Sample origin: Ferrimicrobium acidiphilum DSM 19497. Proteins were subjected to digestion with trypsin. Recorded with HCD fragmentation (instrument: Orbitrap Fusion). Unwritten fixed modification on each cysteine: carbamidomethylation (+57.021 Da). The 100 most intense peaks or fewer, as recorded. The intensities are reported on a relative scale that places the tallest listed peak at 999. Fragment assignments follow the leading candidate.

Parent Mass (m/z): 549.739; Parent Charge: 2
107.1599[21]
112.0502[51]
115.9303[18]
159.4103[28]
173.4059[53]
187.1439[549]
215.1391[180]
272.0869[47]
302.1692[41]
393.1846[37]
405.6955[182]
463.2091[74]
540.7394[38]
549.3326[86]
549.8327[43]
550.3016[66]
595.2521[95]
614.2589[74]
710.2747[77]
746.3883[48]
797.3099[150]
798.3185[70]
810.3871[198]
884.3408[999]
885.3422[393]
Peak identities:
- 187.14: a2
- 215.14: b2
- 302.17: b3
- 393.18: y2
- 540.74: p-H2O++
- 595.25: y4
- 710.27: y5
- 797.31: y6
- 798.32: y6 M+1
- 884.34: y7
- 885.34: y7 M+1
Call: TLSSDSDW[Dioxidation]R [very likely]
Modified residues: dioxidation on W8
Monoisotopic mass: 1097.4625 Da
Protein match: Phage tail sheath protein (FEAC_28460, A0A0D8FR14)
Location: 406-414
Neutral mass: 1097.463 Da
Order taken from the database: T1-L2, S6-D7, W8-R9